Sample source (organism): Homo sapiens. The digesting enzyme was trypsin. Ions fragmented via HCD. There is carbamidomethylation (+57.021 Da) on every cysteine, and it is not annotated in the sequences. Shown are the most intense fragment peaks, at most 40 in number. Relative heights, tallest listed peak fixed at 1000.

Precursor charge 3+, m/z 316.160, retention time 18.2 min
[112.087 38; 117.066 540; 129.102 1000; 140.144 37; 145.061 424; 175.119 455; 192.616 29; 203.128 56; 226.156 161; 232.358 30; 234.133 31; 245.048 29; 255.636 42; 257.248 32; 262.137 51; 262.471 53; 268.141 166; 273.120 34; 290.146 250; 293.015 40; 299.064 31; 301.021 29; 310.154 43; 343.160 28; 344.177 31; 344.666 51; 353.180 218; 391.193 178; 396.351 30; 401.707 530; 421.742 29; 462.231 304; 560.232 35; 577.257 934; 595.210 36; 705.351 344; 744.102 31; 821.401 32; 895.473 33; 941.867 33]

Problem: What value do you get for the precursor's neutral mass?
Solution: M = (m/z − 1.00728) × 3 = 945.458 Da.

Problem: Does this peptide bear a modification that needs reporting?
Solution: None.

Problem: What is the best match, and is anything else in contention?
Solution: GSPKDATDR, probability 0.90

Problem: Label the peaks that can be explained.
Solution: 112.087 imm R-NH3, 117.066 a2, 145.061 b2, 175.119 y1, 226.156 int PK, 268.141 y7+++, 273.120 y2-NH3, 290.146 y2, 310.154 parent-H2O+++, 344.177 y6-H2O++, 344.666 y6-NH3++, 353.180 y6++, 391.193 y3, 401.707 y7++, 462.231 y4, 560.232 y5-NH3, 577.257 y5, 705.351 y6